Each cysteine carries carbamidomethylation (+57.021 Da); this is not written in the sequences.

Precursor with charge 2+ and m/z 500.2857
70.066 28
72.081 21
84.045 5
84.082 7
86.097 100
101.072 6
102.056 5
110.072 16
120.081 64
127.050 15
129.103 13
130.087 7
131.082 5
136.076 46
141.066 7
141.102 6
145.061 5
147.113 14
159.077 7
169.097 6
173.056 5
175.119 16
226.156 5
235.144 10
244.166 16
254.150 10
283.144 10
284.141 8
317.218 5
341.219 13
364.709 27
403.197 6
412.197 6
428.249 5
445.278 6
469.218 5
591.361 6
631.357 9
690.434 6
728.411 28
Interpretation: GTLPWQGLK (confidence 0.99)
Modified residues: none | Calculated monoisotopic mass: 998.5549 Da | Explained intensity: 55% | Backbone bonds with an ion: 6 of 8 | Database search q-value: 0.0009 | Order not shown by the fragments: G1-T2, G7-L8
What each peak is:
P immonium: 70.066
Q-NH3 immonium: 84.045
K-NH3 immonium: 84.082
L/I immonium: 86.097
Q immonium: 101.072
y1-H2O: 129.103
y1-NH3: 130.087
a2: 131.082
b2-H2O: 141.066
y1: 147.113
b2: 159.077
a3: 244.166
b3-H2O: 254.150
internal PW: 284.141
y3: 317.218
y6 2+: 364.709
internal PWQ: 412.197
y4-NH3: 428.249
y4: 445.278
internal PWQG: 469.218
y5: 631.357
y6: 728.411

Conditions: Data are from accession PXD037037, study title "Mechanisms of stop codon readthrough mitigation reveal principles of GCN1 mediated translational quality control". The study's record names Caenorhabditis elegans and Homo sapiens. Digestion of the proteins employed trypsin. Fragmentation was carried out by HCD, with Q Exactive HF as the instrument.